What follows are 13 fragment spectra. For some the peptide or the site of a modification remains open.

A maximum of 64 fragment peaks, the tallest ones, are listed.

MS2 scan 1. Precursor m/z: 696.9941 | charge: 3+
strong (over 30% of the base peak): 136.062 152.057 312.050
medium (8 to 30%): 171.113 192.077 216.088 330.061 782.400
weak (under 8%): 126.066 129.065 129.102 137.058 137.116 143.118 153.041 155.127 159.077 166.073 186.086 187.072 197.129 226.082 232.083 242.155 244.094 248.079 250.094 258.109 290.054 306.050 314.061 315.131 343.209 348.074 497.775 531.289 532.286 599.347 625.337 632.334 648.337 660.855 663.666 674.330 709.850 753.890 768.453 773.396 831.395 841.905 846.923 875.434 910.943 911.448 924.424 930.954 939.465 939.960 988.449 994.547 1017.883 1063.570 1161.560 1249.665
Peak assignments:
- 155.127: y1 +K(+8.01)
- 343.209: y3 +TS
- 531.289: y5 +ST
- 632.334: y6 +T
- 768.453: y7 +K(+8.01)
- 994.547: y9 +PE
- 497.775: y9(2+)
- 1161.560: y10 +S(+79.97)
- 674.330: y12(2+) +SV
- 709.850: y13(2+) +A
- 831.395: y16(2+) +GGE
- 988.449: y20(2+)
- 171.113: b2 +LG
- 242.155: b3 +A
- 924.424: b19(2+)
- 137.116: y1-H2O
- 1063.570: y10-H3PO4
- 532.286: y10-H3PO4(2+)
- 1249.665: y12-H3PO4
- 625.337: y12-H3PO4(2+)
- 660.855: y13-H3PO4(2+)
- 753.890: y15-H3PO4(2+)
- 782.400: y16-H3PO4(2+)
- 846.923: y17-H3PO4(2+)
- 910.943: y19-H3PO4(2+)
- 939.465: y20-H3PO4(2+)
- 875.434: b19-H3PO4(2+)
- 143.118: a2
- 186.086: internal-GAG
- 226.082: internal-GEG-H2O
- 244.094: internal-GEG
- 258.109: internal-AGE
- 315.131: internal-GAGE
- 911.448: y19-H3PO4(2+) M+1
- 939.960: y20-H3PO4(2+) M+1
First choice: LGAGEGGEASVS(+79.97)PEK(+8.01)TSTTSK(+8.01) - very high, 98%
Calculated mass: 2087.9595 Da | Intensity explained: 28% | Residues the ladder does not order: G4-E5, G6-E8, S10-V11, P13-E14, S17-T18

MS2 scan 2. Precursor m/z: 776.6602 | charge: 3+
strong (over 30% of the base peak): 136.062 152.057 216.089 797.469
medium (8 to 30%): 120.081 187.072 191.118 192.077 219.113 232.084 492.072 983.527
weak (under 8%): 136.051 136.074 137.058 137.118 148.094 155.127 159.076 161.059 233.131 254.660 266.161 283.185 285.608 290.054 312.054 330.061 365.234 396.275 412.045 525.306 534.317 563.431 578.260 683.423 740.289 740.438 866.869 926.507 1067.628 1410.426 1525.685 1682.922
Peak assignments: nothing assigned
First choice: none found

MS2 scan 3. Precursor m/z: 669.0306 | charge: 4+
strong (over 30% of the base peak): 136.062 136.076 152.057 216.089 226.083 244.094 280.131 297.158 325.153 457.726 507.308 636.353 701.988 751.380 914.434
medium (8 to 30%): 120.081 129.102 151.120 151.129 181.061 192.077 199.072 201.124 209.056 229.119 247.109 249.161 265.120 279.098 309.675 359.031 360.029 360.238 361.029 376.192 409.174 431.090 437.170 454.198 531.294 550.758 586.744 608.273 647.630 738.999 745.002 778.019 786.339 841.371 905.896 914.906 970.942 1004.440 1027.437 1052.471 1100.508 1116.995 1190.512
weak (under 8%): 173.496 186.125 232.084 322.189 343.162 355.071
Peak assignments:
- 360.238: y3 +GRK
- 507.308: y4 +F
- 636.353: y5 +E
- 751.380: y6 +D
- 376.192: y6(2+)
- 914.434: y7 +Y
- 457.726: y7(2+)
- 1100.508: y9 +GE
- 550.758: y9(2+)
- 608.273: y10(2+) +D
- 244.094: b2 +EN
- 343.162: b3 +V
- 129.102: y1-H2O
- 309.675: y5-H2O(2+)
- 970.942: y16-H3PO4(2+)
- 1052.471: y17-H3PO4(2+)
- 1116.995: y18-H3PO4(2+)
- 226.083: b2-H2O
- 325.153: b3-H2O
- 454.198: b4-H2O
- 201.124: internal-VE-CO
- 229.119: internal-VE
- 279.098: internal-YD
- 120.081: immonium F
- 136.076: immonium Y
First choice: ENVEYIEREES(+79.97)DGEYDEFGRK - very high, 99%
Calculated mass: 2672.0916 Da | Intensity explained: 47% | Residues the ladder does not order: E1-N2, E4-S11, G13-E14, G19-K21

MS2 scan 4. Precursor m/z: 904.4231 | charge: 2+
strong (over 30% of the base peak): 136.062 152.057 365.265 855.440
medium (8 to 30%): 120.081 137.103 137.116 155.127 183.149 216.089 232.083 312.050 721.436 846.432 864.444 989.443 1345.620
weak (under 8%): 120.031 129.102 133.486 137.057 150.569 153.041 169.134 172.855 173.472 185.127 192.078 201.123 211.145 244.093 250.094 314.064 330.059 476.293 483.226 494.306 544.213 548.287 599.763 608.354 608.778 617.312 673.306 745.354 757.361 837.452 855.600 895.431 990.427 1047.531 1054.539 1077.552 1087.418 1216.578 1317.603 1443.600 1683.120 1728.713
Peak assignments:
- 155.127: y1 +K(+8.01)
- 365.265: y3 +PI
- 494.306: y4 +E
- 608.354: y5 +N
- 721.436: y6 +L
- 548.287: b4
- 1087.418: b8
- 544.213: b8(2+)
- 1443.600: b11 +LNE
- 137.116: y1-H2O
- 476.293: y4-H2O
- 617.312: b5-H3PO4
- 989.443: b8-H3PO4
- 1216.578: b10-H3PO4
- 608.778: b10-H3PO4(2+)
- 1345.620: b11-H3PO4
- 673.306: b11-H3PO4(2+)
- 855.440: prec-H3PO4(2+)
- 895.431: prec-H2O(2+)
- 120.081: immonium F
First choice: FSFR(+10.01)S(+79.97)QEDLNEPIK(+8.01) - high, 95%; else FS(+79.97)FR(+10.01)SQEDLNEPIK(+8.01) - very low, 5%
The fragments leave the site open.
Calculated mass: 1806.8308 Da | Intensity explained: 40% | Residues the ladder does not order: F1-R4, S5-D8, P12-I13

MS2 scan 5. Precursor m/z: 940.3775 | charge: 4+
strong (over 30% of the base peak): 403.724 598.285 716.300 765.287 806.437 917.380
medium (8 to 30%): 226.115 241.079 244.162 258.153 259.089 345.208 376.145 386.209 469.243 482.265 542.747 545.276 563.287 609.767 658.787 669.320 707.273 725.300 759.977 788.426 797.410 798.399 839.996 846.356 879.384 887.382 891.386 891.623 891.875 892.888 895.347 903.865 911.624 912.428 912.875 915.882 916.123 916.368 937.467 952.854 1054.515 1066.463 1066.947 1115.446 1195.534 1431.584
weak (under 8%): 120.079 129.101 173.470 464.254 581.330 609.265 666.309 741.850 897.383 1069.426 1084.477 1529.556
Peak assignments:
- 244.162: y2 +PK
- 345.208: y3 +T
- 482.265: y4 +H
- 581.330: y5 +V
- 806.437: y7 +PQ
- 403.724: y7(2+)
- 937.467: y8 +M
- 469.243: y8(2+)
- 1115.446: y18(2+)
- 258.153: b2 +TR
- 386.209: b3 +Q
- 598.285: b5 +PD
- 669.320: b6 +A
- 797.410: b7 +K
- 912.428: b8 +D
- 1084.477: b10 +GD
- 542.747: b10(2+)
- 1529.556: b13 +S(+79.97)YD
- 765.287: b13(2+)
- 895.347: b15(2+) +PY
- 952.854: b16(2+) +D
- 129.101: y1-H2O
- 464.254: y4-H2O
- 788.426: y7-H2O
- 1066.463: b10-H2O
- 658.787: b12-H3PO4(2+)
- 1431.584: b13-H3PO4
- 716.300: b13-H3PO4(2+)
- 846.356: b15-H3PO4(2+)
- 903.865: b16-H3PO4(2+)
- 915.882: prec-H3PO4(4+)
- 226.115: internal-QP
- 241.079: internal-EE-H2O
- 259.089: internal-EE
- 376.145: internal-YDP
- 563.287: internal-PQVHT
- 120.079: immonium F
- 916.123: prec-H3PO4(4+) M+1
- 916.368: prec-H3PO4(4+) M+2
First choice: TRQPDAKDGDS(+79.97)YDPYDFS(+79.97)DTEEEMPQVHTPK - moderate, 65%; else TRQPDAKDGDS(+79.97)YDPYDFSDT(+79.97)EEEMPQVHTPK - very low, 30%
The fragments leave the site open.

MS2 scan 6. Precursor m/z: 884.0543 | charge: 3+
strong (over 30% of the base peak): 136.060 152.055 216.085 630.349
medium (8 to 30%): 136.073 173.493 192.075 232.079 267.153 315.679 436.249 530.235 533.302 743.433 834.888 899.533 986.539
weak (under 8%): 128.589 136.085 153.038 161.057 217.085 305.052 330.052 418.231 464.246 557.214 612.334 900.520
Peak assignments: nothing assigned
First choice: no peptide assigned

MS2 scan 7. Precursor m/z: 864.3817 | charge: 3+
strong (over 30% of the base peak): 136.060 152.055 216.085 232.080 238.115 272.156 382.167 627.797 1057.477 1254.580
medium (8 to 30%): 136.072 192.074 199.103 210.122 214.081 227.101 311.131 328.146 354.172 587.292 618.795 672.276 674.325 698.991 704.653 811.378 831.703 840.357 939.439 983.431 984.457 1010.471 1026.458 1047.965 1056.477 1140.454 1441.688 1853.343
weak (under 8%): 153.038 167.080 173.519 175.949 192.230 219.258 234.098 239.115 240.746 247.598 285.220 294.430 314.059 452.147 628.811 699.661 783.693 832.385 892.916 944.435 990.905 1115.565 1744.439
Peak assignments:
- 272.156: y2 +SR(+10.01)
- 587.292: y5 +SLD
- 674.325: y6 +S
- 811.378: y7 +H
- 939.439: y8 +Q
- 1010.471: y9 +A
- 1254.580: y11 +PF
- 627.797: y11(2+)
- 892.916: y16(2+)
- 1056.477: y19(2+) +PET
- 618.795: y11-H2O(2+)
- 1047.965: y19-NH3(2+)
- 214.081: b3-H3PO4
- 311.131: b4-H3PO4
- 382.167: b5-H3PO4
- 1140.454: b12-H3PO4
- 831.703: prec-H3PO4(3+)
- 328.146: internal-PET
- 672.276: internal-PETTNE
First choice: SGS(+79.97)PAPETTNESVPFAQHSSLDSR(+10.01) - moderate, 70%; else S(+79.97)GSPAPETTNESVPFAQHSSLDSR(+10.01) - very low, 25%
The fragments leave the site open.

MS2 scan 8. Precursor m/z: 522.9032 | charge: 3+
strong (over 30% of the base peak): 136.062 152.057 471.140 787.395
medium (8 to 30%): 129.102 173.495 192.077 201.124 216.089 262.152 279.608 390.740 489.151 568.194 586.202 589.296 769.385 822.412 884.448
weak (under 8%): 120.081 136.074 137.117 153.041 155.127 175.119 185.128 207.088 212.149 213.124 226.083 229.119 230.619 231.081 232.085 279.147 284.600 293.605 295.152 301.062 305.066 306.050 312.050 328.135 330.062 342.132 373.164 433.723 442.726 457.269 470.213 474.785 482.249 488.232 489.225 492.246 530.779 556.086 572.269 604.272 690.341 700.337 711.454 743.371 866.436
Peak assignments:
- 175.119: y1 +R
- 262.152: y2 +S
- 492.246: y4 +TE
- 589.296: y5 +P
- 295.152: y5(2+)
- 690.341: y6 +T
- 787.395: y7 +P
- 884.448: y8 +P
- 442.726: y8(2+)
- 305.066: b2 +HS(+79.97)
- 489.151: b4 +PS
- 586.202: b5 +P
- 293.605: b5(2+)
- 342.132: b6(2+) +P
- 572.269: y5-NH3
- 769.385: y7-H2O
- 866.436: y8-H2O
- 433.723: y8-H2O(2+)
- 482.249: y9-H2O(2+)
- 530.779: y10-H2O(2+)
- 207.088: b2-H3PO4
- 471.140: b4-H2O
- 488.232: b5-H3PO4
- 568.194: b5-H2O
- 284.600: b5-H2O(2+)
First choice: HS(+79.97)PSPPPPTPTESR - very high, 98%
Calculated mass: 1565.6875 Da | Intensity explained: 47% | Residues the ladder does not order: H1-S2, P3-S4, T11-E12

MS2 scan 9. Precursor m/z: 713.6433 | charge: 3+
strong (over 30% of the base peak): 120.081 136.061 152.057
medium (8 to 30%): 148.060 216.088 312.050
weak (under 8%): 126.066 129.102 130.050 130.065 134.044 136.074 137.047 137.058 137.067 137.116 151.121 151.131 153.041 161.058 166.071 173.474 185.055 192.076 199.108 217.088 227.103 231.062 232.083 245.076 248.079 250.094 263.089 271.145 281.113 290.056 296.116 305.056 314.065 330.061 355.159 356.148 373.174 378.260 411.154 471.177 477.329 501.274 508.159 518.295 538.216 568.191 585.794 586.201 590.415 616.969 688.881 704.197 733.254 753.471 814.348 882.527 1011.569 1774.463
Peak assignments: nothing assigned
First choice: unidentified

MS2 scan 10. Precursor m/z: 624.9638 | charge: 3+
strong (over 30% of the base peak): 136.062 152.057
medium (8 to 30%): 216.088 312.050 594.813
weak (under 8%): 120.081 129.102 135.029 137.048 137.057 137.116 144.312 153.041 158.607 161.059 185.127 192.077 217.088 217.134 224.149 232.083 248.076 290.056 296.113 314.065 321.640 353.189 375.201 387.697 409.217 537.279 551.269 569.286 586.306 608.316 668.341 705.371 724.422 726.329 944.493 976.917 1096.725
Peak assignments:
- 185.127: y1 +R(+10.01)
- 409.217: y3 +SH
- 537.279: y4 +Q
- 608.316: y5 +A
- 705.371: y6 +P
- 353.189: y6(2+)
- 387.697: y7-H3PO4(2+)
- 944.493: y9-H3PO4
- 594.813: y11-H3PO4(2+)
- 668.341: y12-H3PO4(2+)
- 569.286: b5-H2O
- 120.081: immonium F
First choice: ESSK(+8.01)FPFGIS(+79.97)PAQSHR(+10.01) - very high, 99%
Calculated mass: 1871.8686 Da | Intensity explained: 19% | Residues the ladder does not order: E1-S10, S14-H15

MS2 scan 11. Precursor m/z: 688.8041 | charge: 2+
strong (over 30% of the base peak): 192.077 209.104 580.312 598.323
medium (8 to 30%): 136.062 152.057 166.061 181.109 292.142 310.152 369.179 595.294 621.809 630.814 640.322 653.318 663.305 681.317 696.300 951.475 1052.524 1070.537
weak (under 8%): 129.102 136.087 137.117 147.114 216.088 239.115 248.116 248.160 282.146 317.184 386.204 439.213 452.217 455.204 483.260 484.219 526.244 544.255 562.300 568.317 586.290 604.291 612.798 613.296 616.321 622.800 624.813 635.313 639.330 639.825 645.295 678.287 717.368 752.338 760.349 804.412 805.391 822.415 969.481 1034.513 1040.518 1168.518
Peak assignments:
- 147.114: y1 +K
- 248.160: y2 +T
- 696.300: y6
- 1168.518: y10
- 209.104: b2 +AH
- 310.152: b3 +T
- 544.255: b5 +FS
- 681.317: b6 +H
- 129.102: y1-H2O
- 317.184: y3-H3PO4
- 598.323: y6-H3PO4
- 678.287: y6-H2O
- 822.415: y8-H3PO4
- 969.481: y9-H3PO4
- 1070.537: y10-H3PO4
- 604.291: y11-H3PO4(2+)
- 292.142: b3-H2O
- 439.213: b4-H2O
- 526.244: b5-H2O
- 663.305: b6-H2O
- 760.349: b7-H2O
- 181.109: a2
- 653.318: a6
- 639.825: prec-H3PO4(2+)
- 239.115: internal-HT
- 282.146: internal-PPS
- 640.322: prec-H3PO4(2+) M+1
First choice: AHTFSHPPSS(+79.97)TK - low, 55%; else AHTFSHPPS(+79.97)STK - low, 40%
The fragments leave the site open.

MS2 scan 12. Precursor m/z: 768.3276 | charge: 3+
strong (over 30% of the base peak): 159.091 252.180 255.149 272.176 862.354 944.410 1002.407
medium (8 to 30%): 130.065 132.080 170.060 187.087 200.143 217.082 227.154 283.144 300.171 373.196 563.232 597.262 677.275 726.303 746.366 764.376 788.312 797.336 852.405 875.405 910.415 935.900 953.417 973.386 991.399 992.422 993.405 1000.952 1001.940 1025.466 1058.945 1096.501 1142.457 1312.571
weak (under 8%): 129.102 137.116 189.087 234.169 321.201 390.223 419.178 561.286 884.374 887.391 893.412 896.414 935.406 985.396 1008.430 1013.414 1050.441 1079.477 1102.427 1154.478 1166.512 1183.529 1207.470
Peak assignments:
- 252.180: y2 +PK(+8.01)
- 419.178: y3 +S(+79.97)
- 563.232: y5 +GS
- 677.275: y6 +N
- 862.354: y8 +GQ
- 991.399: y9 +E
- 1207.470: y11 +SE
- 1002.407: y19(2+)
- 1058.945: y20(2+) +L
- 300.171: b2 +WL
- 896.414: b8
- 1025.466: b9 +E
- 1096.501: b10 +A
- 1183.529: b11 +S
- 1312.571: b12 +E
- 137.116: y1-H2O
- 234.169: y2-H2O
- 321.201: y3-H3PO4
- 788.312: y7-NH3
- 893.412: y9-H3PO4
- 973.386: y9-H2O
- 1102.427: y10-H2O
- 953.417: y19-H3PO4(2+)
- 993.405: y19-H2O(2+)
- 1050.441: y20-NH3(2+)
- 764.376: b7-NH3
- 1008.430: b9-NH3
- 1079.477: b10-NH3
- 1166.512: b11-NH3
- 272.176: a2
- 189.087: internal-SE-CO
- 217.082: internal-SE
- 159.091: immonium W
First choice: WLNSGR(+10.01)GDEASEEGQNGSS(+79.97)PK(+8.01) - very high, 98%
Calculated mass: 2301.9618 Da | Intensity explained: 58% | Residues the ladder does not order: N3-D8, G14-Q15, G17-S18, P20-K21

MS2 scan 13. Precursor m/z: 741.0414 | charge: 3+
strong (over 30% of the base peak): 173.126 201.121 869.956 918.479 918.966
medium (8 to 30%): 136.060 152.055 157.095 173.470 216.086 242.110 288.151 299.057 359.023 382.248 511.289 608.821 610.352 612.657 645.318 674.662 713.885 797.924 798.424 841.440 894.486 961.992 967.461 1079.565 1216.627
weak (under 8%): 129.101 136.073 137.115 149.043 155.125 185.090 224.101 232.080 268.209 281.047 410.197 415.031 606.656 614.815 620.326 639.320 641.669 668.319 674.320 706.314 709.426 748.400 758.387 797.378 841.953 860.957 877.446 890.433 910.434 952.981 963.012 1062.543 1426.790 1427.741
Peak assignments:
- 155.125: y1 +K(+8.01)
- 268.209: y2 +L
- 382.248: y3 +N
- 511.289: y4 +E
- 610.352: y5 +V
- 709.426: y6 +V
- 894.486: y8 +GQ
- 1079.565: y10 +GQ
- 1216.627: y11 +H
- 608.821: y11(2+)
- 1426.790: y13 +PI
- 713.885: y13(2+)
- 797.378: y14(2+) +S(+79.97)
- 890.433: y16(2+) +SV
- 918.966: y17(2+) +G
- 967.461: y18(2+) +P
- 645.318: y18(3+)
- 674.320: y19(3+) +S
- 201.121: b2 +TV
- 288.151: b3 +S
- 137.115: y1-H2O
- 877.446: y8-NH3
- 1062.543: y10-NH3
- 748.400: y14-H3PO4(2+)
- 797.924: y15-H3PO4(2+)
- 841.440: y16-H3PO4(2+)
- 869.956: y17-H3PO4(2+)
- 910.434: y17-NH3(2+)
- 918.479: y18-H3PO4(2+)
- 961.992: y19-H3PO4(2+)
- 173.126: a2
- 157.095: internal-SP-CO
- 185.090: internal-SP
- 224.101: internal-SPG-H2O
- 242.110: internal-SPG
- 674.662: y19(3+) M+1
- 798.424: y15-H3PO4(2+) M+1
- 841.953: y16-H3PO4(2+) M+1
First choice: TVSPGSVS(+79.97)PIHGQGQVVENLK(+8.01) - very high, 99%
Calculated mass: 2220.1031 Da | Intensity explained: 70% | Residues the ladder does not order: T1-V2, S6-V7, P9-I10, G12-Q13, G14-Q15

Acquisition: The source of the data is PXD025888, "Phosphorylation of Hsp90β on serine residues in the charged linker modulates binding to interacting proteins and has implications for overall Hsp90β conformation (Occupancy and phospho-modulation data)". Material from Homo sapiens was analysed. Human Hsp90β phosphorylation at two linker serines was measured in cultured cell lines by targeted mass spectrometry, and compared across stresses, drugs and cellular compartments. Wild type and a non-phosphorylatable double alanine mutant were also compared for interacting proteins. Data were collected on Orbitrap Fusion.